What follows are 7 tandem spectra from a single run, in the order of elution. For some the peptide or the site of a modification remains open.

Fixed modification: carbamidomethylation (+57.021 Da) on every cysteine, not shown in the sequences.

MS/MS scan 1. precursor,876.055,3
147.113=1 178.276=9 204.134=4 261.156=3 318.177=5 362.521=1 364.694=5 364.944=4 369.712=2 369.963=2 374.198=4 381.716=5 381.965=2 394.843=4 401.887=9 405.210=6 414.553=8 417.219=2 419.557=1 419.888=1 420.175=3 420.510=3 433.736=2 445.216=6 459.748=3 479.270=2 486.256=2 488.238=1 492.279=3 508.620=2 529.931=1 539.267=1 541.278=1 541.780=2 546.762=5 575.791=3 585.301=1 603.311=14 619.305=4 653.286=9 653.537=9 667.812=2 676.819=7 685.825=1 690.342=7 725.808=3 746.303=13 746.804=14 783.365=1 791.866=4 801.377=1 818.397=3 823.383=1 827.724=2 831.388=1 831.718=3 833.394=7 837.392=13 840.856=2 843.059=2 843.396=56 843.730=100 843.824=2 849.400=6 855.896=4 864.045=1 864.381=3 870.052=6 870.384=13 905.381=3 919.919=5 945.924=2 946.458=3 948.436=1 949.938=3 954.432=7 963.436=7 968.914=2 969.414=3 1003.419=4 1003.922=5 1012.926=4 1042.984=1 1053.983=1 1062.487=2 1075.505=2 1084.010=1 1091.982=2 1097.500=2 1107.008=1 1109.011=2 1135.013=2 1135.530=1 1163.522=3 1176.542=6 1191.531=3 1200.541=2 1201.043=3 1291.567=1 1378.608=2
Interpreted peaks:
mz,ion
147.113,y1
204.134,y2
261.156,y3
318.177,y4
405.210,y5
603.311,y7
690.342,y8
818.397,y9
946.458,y10
1075.505,y11
1176.542,y12
1291.567,y13
1378.608,y14
445.216,b4
433.736,b8++
541.278,b10++
725.808,b13++
840.856,b15++
968.914,b17++
585.301,y7-H2O
801.377,y9-NH3
575.791,b11-H3PO4++
619.305,b12-H3PO4++
676.819,b13-H3PO4++
791.866,b15-H3PO4++
855.896,b16-H3PO4++
919.919,b17-H3PO4++
963.436,b18-H3PO4++
1003.419,b18-H2O++
1003.922,b18-NH3++
1062.487,b20-H3PO4++
1191.531,b24-H3PO4++
417.219,a4
843.396,p-H3PO4+++
870.052,p-H2O+++
870.384,p-NH3+++
541.780,b10++ iso1
843.730,p-H3PO4+++ iso1
969.414,b17++ iso1
Interpretation: RSSNPPARSQS(ph)SDTEQQSPTSGGGK (confidence 90%); RSSNPPARS(ph)QSSDTEQQSPTSGGGK (confidence 5%)
The peaks do not settle the modification site.
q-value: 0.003
Protein: Eukaryotic translation initiation factor 4B (EIF4B, P23588)
Position in protein: 487-511
Order taken from the database: R1-N4, P5-R8, S9-Q10, P19-T20

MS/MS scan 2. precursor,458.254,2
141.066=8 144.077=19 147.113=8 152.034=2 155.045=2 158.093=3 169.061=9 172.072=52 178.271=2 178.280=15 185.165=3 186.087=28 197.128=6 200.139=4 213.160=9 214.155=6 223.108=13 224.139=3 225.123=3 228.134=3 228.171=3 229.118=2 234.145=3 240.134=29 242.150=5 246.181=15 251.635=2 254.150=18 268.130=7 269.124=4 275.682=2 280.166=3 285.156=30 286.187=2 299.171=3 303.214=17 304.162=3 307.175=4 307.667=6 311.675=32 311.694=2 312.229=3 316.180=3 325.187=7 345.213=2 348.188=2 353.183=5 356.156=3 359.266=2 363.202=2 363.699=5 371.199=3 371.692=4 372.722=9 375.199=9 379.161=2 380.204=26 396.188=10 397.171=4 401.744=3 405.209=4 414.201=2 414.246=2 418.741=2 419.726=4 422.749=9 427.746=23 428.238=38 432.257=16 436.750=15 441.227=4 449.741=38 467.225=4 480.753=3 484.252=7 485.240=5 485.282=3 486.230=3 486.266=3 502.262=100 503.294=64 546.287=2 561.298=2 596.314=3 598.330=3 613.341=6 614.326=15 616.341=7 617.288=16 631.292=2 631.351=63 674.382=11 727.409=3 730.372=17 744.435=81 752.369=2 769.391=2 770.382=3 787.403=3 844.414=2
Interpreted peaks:
mz,ion
147.113,y1
303.214,y2
432.257,y3
503.294,y4
631.351,y5
316.180,y5++
744.435,y6
372.722,y6++
172.072,b1
285.156,b2
484.252,b4
769.391,b6
286.187,y2-NH3
414.246,y3-H2O
485.282,y4-H2O
486.266,y4-NH3
613.341,y5-H2O
614.326,y5-NH3
307.175,y5-H2O++
307.667,y5-NH3++
727.409,y6-NH3
268.130,b2-NH3
396.188,b3-NH3
467.225,b4-NH3
752.369,b6-NH3
144.077,a1
449.741,p-NH3++
214.155,LQ-CO internal
242.150,LQ internal
Interpretation: (carb)-QLQAERK (confidence 85%); none of these (confidence 15%)
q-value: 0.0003
Order taken from the database: none

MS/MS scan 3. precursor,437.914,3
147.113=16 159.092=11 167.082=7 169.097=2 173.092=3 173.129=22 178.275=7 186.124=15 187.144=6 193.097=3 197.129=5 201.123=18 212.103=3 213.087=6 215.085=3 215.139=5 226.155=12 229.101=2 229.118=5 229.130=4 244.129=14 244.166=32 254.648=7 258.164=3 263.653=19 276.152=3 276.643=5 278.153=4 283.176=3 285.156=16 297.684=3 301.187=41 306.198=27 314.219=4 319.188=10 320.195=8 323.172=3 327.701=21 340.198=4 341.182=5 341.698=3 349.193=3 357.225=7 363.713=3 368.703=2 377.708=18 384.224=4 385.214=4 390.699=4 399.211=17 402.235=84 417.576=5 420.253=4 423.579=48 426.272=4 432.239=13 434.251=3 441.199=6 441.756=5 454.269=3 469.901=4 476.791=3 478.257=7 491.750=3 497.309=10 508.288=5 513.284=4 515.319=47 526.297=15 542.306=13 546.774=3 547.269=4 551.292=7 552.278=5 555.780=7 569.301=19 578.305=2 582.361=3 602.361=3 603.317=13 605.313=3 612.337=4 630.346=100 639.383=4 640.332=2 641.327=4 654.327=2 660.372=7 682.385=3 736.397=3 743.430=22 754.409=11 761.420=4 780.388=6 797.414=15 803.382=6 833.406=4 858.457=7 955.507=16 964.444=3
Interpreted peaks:
mz,ion
147.113,y1
244.166,y2
301.187,y3
402.235,y4
515.319,y5
258.164,y5++
630.346,y6
743.430,y7
858.457,y8
955.507,y9
478.257,y9++
542.306,y10++
229.130,b2
357.225,b3
569.301,b5
285.156,b5++
682.385,b6
341.698,b6++
797.414,b7
399.211,b7++
226.155,y2-H2O
283.176,y3-H2O
384.224,y4-H2O
497.309,y5-H2O
612.337,y6-H2O
212.103,b2-NH3
340.198,b3-NH3
551.292,b5-H2O
552.278,b5-NH3
276.152,b5-H2O++
276.643,b5-NH3++
780.388,b7-NH3
390.699,b7-NH3++
432.239,p-NH3+++
187.144,IT-CO internal
197.129,IT-H2O internal
201.123,DI-CO internal
213.087,PD internal
215.139,IT internal
229.118,DI internal
341.182,KPD internal
441.199,PDID internal
454.269,KPDI internal
Interpretation: (carb)-GKKPDIDITGPK (confidence 90%)
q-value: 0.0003
Protein: Neuroblast differentiation-associated protein AHNAK (AHNAK, Q09666)
Position in protein: 3373-3384
Order taken from the database: G1-K2

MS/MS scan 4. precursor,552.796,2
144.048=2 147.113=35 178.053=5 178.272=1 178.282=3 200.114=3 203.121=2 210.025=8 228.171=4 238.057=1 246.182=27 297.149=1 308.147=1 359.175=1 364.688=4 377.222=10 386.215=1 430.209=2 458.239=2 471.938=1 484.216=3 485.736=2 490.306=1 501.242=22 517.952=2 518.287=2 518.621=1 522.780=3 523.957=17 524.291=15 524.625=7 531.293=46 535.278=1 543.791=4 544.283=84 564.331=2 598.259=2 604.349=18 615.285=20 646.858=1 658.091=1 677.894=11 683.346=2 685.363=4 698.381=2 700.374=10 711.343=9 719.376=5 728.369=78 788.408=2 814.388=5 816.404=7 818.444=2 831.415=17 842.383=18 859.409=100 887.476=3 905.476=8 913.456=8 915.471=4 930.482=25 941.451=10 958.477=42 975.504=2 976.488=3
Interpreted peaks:
mz,ion
147.113,y1
246.182,y2
377.222,y3
490.306,y4
604.349,y6
719.376,y7
818.444,y8
905.476,y9
200.114,b1
386.215,b3
501.242,b4
615.285,b6
308.147,b6++
728.369,b7
364.688,b7++
859.409,b8
430.209,b8++
958.477,b9
228.171,y2-H2O
484.216,b4-NH3
598.259,b6-NH3
711.343,b7-NH3
842.383,b8-NH3
941.451,b9-NH3
700.374,a7
831.415,a8
930.482,a9
543.791,p-H2O++
544.283,p-NH3++
359.175,GGLM internal
Interpretation: (carb)-RSVDGGLMVK (confidence 85%); none of these (confidence 15%)
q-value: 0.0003
Order taken from the database: none

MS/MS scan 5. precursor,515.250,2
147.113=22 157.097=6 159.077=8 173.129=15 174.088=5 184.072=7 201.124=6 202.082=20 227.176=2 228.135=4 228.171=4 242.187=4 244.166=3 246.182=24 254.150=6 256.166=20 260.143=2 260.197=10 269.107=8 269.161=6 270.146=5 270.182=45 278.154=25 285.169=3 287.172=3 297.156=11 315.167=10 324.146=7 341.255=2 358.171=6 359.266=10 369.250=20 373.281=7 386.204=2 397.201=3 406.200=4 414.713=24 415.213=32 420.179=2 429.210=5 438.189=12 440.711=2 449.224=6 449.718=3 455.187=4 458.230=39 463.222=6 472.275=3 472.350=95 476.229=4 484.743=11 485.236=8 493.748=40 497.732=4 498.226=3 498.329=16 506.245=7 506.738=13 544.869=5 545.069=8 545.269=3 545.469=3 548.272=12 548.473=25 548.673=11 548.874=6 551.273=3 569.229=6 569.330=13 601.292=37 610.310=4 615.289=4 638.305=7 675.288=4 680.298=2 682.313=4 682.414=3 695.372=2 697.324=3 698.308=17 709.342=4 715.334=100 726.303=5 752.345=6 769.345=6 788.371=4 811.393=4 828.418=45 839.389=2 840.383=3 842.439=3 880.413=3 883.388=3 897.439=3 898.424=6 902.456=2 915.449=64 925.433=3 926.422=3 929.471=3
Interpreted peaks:
mz,ion
147.113,y1
278.154,y2
415.213,y3
601.292,y4
715.334,y5
358.171,y5++
828.418,y6
414.713,y6++
915.449,y7
458.230,y7++
202.082,b2
315.167,b3
429.210,b4
615.289,b5
752.345,b6
883.388,b7
260.143,y2-H2O
397.201,y3-H2O
698.308,y5-NH3
811.393,y6-NH3
406.200,y6-NH3++
897.439,y7-H2O
898.424,y7-NH3
449.224,y7-H2O++
449.718,y7-NH3++
184.072,b2-H2O
297.156,b3-H2O
174.088,a2
287.172,a3
506.245,p-H2O++
506.738,p-NH3++
173.129,SL-CO internal
201.124,SL internal
228.135,LN internal
269.107,HM internal
324.146,WH internal
438.189,NWH internal
455.187,WHM internal
551.273,LNWH internal
569.229,NWHM internal
Interpretation: (carb)-ASLNWHMK (confidence 85%); none of these (confidence 15%)
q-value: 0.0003
Order taken from the database: none

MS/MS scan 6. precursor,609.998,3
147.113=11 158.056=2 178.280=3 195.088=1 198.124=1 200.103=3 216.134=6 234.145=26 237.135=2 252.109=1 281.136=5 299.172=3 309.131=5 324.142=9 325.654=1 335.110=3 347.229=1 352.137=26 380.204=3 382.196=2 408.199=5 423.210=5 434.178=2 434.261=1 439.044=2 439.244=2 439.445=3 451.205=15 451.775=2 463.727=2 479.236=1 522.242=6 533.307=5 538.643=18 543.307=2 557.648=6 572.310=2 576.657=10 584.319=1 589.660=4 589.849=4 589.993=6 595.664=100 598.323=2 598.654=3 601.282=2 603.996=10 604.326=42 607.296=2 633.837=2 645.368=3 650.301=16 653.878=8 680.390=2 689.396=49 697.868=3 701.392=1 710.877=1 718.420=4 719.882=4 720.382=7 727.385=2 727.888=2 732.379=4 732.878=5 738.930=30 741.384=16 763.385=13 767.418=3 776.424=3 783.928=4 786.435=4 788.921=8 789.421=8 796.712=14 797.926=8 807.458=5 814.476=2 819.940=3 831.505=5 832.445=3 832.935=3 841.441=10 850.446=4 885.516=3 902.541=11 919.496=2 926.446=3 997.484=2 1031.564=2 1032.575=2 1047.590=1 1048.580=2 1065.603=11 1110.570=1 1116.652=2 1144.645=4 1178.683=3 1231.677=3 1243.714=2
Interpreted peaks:
mz,ion
147.113,y1
234.145,y2
347.229,y3
434.261,y4
718.420,y6
831.505,y7
902.541,y8
451.775,y8++
1065.603,y9
533.307,y9++
1178.683,y10
589.849,y10++
653.878,y11++
689.396,y12++
738.930,y13++
807.458,y14++
538.643,y14+++
557.648,y15+++
576.657,y16+++
158.056,b2
352.137,b4
451.205,b5
522.242,b6
650.301,b7
325.654,b7++
763.385,b8
382.196,b8++
926.446,b9
463.727,b9++
997.484,b10
1110.570,b11
633.837,b12++
697.868,b13++
741.384,b14++
797.926,b15++
841.441,b16++
216.134,y2-H2O
701.392,y6-NH3
814.476,y7-NH3
885.516,y8-NH3
1047.590,y9-H2O
1048.580,y9-NH3
645.368,y11-NH3++
680.390,y12-H2O++
732.379,b14-H2O++
732.878,b14-NH3++
788.921,b15-H2O++
832.935,b16-NH3++
324.142,a4
423.210,a5
603.996,p-H2O+++
604.326,p-NH3+++
195.088,GH internal
200.103,AQ internal
237.135,HV internal
252.109,GGH internal
299.172,VAQ internal
789.421,b15-H2O++ iso1
Interpretation: (carb)-GGGHVAQIYAIRQSISK (confidence 75%); none of these (confidence 25%)

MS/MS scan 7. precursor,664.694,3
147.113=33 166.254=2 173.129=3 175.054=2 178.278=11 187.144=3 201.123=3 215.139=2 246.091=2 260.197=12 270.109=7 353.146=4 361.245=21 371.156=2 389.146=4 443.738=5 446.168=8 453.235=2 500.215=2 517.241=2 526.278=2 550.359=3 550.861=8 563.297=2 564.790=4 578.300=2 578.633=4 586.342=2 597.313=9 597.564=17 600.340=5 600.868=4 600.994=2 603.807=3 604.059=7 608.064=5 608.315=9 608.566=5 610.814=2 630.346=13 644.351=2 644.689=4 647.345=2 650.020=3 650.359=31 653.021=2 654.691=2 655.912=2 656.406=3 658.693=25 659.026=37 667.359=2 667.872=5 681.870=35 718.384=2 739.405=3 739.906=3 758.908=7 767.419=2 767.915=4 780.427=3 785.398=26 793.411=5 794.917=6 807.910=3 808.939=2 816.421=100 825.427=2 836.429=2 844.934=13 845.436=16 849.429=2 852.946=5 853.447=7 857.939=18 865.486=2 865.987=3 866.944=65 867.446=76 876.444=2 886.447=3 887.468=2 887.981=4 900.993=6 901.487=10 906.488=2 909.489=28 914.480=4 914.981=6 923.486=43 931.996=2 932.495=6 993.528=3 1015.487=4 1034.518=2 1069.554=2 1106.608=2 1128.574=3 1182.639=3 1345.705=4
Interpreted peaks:
mz,ion
147.113,y1
260.197,y2
361.245,y3
630.346,y6
793.411,y7
906.488,y8
993.528,y9
1106.608,y10
739.405,y13++
175.054,b1
246.091,b2
443.738,b7++
600.340,b10++
681.870,b11++
758.908,b13++
816.421,b14++
866.944,b15++
923.486,b16++
808.939,y14-NH3++
865.486,y15-NH3++
1069.554,b9-NH3
1182.639,b10-NH3
1345.705,b11-NH3
807.910,b14-NH3++
857.939,b15-H2O++
914.480,b16-H2O++
914.981,b16-NH3++
658.693,p-H2O+++
659.026,p-NH3+++
173.129,LS-CO internal
187.144,TI-CO internal
201.123,LS internal
215.139,TI internal
270.109,PGD internal
371.156,PGDT internal
739.906,y13++ iso1
865.987,y15-NH3++ iso1
867.446,b15++ iso1
Interpretation: (carb)-MALRQSRLSLYPGDTIK (confidence 75%); none of these (confidence 25%)

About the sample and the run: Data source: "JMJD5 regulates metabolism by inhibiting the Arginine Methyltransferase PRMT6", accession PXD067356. Species in the dataset: Homo sapiens and Mus musculus. Sample conditions: genotype: JMJD5 wild type. Proteins were proteolysed with trypsin. Spectra were acquired by HCD fragmentation; the instrument was Orbitrap Fusion Lumos.